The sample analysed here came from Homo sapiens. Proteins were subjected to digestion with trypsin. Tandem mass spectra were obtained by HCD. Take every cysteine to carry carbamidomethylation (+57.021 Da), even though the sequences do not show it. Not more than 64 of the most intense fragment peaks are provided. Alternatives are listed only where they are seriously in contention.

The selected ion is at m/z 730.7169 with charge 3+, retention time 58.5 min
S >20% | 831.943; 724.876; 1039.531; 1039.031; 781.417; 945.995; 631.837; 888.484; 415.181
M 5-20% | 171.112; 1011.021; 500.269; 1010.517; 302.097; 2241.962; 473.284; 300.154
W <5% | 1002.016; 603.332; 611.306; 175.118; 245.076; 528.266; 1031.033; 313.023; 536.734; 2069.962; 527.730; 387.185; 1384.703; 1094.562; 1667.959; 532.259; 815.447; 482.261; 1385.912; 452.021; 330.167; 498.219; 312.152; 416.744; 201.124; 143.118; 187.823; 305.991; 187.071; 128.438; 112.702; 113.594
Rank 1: LGEDITLWGMELGLLSMRR, 99%
Modifications: none | Monoisotopic mass: 2189.1337 Da | Precursor mass error: -2.2 ppm | Matched intensity: 91% | Bond coverage: 12 of 18 | Protein match: Inactive peptidyl-prolyl cis-trans isomerase FKBP6 (FKBP6, O75344) | Taxon: Homo sapiens | Observed mass: 2189.129 Da
Explained peaks: 175.118 (y1); 416.744 (y7^2); 473.284 (y8^2); 603.332 (y10^2); 631.837 (y11^2); 724.876 (y12^2); 781.417 (y13^2); 831.943 (y14^2); 888.484 (y15^2); 945.995 (y16^2); 1010.517 (y17^2); 1039.031 (y18^2); 171.112 (b2); 300.154 (b3); 415.181 (b4); 528.266 (b5); 532.259 (y4-17); 815.447 (y7-17); 611.306 (b6-18); 143.118 (a2); 387.185 (a4); 500.269 (a5); 187.071 (int. GE); 201.124 (int. LS); 245.076 (int. ED); 302.097 (int. GED); 330.167 (int. DIT); 1011.021 (y17^2 13C); 1039.531 (y18^2 13C)